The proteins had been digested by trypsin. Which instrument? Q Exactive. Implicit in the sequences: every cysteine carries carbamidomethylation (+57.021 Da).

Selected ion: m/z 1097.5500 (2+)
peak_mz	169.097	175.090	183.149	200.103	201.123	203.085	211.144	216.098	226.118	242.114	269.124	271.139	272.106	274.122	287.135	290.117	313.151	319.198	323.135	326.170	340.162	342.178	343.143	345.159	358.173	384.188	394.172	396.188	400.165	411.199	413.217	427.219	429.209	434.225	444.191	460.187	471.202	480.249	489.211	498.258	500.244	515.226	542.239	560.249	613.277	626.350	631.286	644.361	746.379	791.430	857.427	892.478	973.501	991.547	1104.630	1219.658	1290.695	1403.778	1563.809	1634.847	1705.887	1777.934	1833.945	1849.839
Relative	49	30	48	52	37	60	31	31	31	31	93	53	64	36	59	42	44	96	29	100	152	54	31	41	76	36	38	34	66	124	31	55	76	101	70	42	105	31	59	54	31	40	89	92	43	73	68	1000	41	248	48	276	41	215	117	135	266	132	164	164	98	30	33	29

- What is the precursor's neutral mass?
  Multiplying (m/z − 1.00728) by 2 gives a neutral mass of 2193.085 Da.

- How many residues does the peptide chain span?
  Residues: 22.

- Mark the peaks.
  319.198 [y3 +TAK]; 434.225 [y4 +D]; 644.361 [y6 +PL]; 791.430 [y7 +F]; 892.478 [y8 +T]; 991.547 [y9 +V]; 1104.630 [y10 +I]; 1219.658 [y11 +D]; 1290.695 [y12 +A]; 1403.778 [y13 +I]; 1563.809 [y14 +C]; 1634.847 [y15 +A]; 1705.887 [y16 +A]; 1833.945 [y18 +GA]; 203.085 [b2 +MA]; 290.117 [b3 +S]; 489.211 [b6 +AGA]; 560.249 [b7 +A]; 631.286 [b8 +A]; 201.123 [y2-NH3]; 626.350 [y6-H2O]; 272.106 [b3-H2O]; 343.143 [b4-H2O]; 400.165 [b5-H2O]; 471.202 [b6-H2O]; 542.239 [b7-H2O]; 613.277 [b8-H2O]; 175.090 [a2]; 183.149 [internal PL-CO]; 200.103 [internal AGA]; 211.144 [internal PL]; 216.098 [internal SAG]; 271.139 [internal AGAA]; 274.122 [internal CI]; 287.135 [internal ASAG]; 326.170 [internal PLD]; 345.159 [internal ACI]; 427.219 [internal PLDT]; 460.187 [internal CIAD]; 498.258 [internal PLDTA]

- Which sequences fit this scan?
  MASAGAAACIADIVTFPLDTAK
Posterior probability: 99%